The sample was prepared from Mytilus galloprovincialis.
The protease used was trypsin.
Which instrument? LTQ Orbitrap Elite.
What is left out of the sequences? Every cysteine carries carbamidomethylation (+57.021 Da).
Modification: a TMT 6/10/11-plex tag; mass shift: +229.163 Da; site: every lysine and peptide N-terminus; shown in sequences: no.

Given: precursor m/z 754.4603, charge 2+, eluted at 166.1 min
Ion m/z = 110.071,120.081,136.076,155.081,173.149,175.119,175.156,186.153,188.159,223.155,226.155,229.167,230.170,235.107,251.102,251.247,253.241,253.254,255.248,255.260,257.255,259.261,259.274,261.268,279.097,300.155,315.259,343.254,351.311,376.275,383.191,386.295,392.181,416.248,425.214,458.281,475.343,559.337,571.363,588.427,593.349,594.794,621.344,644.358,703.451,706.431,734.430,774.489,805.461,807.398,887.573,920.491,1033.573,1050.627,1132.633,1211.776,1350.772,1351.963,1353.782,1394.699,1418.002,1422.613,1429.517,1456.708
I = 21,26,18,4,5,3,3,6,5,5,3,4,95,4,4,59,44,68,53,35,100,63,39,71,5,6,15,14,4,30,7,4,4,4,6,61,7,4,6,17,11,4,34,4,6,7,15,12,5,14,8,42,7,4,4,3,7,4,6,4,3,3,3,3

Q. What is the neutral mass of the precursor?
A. It comes to 1506.906 Da, via (m/z − 1.00728) × 2.

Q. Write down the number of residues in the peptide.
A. 9 residues long.

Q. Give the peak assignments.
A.
mz,ion
376.275,y1
475.343,y2
588.427,y3
703.451,y4
774.489,y5
887.573,y6
1050.627,y7
343.254,b1
458.281,b2
621.344,b3
734.430,b4
805.461,b5
920.491,b6
1033.573,b7
1132.633,b8
315.259,a1
593.349,a3
706.431,a4
300.155,int. IAD
392.181,int. DYI
136.076,immonium Y
230.170,tag ion

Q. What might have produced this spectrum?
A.
1. IDYIADLVK 0.99

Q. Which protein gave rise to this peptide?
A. Prefoldin 6 subunit (AM593_07439, A0A3R5Q1M5), residues 58 to 66.

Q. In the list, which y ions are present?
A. y1, y2, y3, y4, y5, y6 and y7.